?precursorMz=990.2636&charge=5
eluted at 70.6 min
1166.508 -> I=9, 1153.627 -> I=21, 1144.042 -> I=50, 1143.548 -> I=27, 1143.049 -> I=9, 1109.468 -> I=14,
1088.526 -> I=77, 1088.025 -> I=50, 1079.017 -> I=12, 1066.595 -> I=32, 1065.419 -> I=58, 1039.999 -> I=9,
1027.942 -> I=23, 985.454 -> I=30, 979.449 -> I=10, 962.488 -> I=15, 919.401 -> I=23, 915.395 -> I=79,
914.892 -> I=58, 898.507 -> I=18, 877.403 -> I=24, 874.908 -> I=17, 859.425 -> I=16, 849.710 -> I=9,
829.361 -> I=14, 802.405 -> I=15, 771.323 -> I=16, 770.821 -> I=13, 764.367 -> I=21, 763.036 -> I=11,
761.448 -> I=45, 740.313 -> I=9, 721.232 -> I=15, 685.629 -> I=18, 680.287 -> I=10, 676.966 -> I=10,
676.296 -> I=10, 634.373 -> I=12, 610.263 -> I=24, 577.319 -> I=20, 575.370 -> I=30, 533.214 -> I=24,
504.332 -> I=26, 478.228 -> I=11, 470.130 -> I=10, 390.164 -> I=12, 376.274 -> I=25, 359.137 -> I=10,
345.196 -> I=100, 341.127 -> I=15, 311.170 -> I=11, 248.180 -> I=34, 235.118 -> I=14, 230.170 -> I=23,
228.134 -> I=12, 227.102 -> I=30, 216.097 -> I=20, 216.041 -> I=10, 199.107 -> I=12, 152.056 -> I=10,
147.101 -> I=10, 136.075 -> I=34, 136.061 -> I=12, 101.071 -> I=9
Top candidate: (tmt)-DPHY(ph)QDPHSTAVGNPEYLNTVQPTC(cam)VNSTFDSPAHWAQK(tmt), 90%
Calculated monoisotopic mass: 4946.2802 Da | Mass error: +0.3 ppm | Cleavages seen: 16 of 38 | Protein's organism: Homo sapiens | Neutral mass: 4946.282 Da | Stretches of unproven order: P2-D6, P7-V12, G13-N14, P15-E16, L18-Q22, P23-V26, S28-D31, P33-A34
Assigned peaks:
101.071  immonium Q
136.075  immonium Y
199.107  int. PT
216.041  immonium Y(ph)
216.097  int. NT
227.102  int. PE
228.134  int. LN
230.170  whole tag
235.118  int. PH
341.127  int. PTC(cam)-H2O
345.196  b1
359.137  int. PTC(cam)
376.274  y1
390.164  int. PEY
504.332  y2
533.214  b6++
575.370  y3
577.319  y8++
610.263  b14+++
685.629  b16+++
721.232  int. PHY(ph)QD
761.448  y4
770.821  b11-H2O++
771.323  b11-H2O++ isotope
802.405  y12++
829.361  b12++
859.425  y13++
898.507  y5
914.892  b14++
915.395  b14++ isotope
1027.942  b16++
1065.419  b6
1066.595  y7
1079.017  y17-H2O++
1088.025  y17++
1088.526  y17++ isotope
1109.468  b17++
1143.049  y18-H2O++
1143.548  y18-NH3++
1144.042  y18-NH3++ isotope
1153.627  y8

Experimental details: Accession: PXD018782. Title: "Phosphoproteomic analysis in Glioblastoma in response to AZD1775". Sampled organism(s): Homo sapiens. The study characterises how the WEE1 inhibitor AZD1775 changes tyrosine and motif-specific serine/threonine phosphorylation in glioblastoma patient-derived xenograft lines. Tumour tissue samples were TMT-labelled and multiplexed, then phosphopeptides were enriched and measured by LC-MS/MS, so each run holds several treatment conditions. The sample: strain: patient-derived xenograft line GBM12; material: glioblastoma xenograft tumour tissue; health: glioblastoma; method: TMT10plex labelling. Protein digestion was performed with trypsin. Ions fragmented via HCD.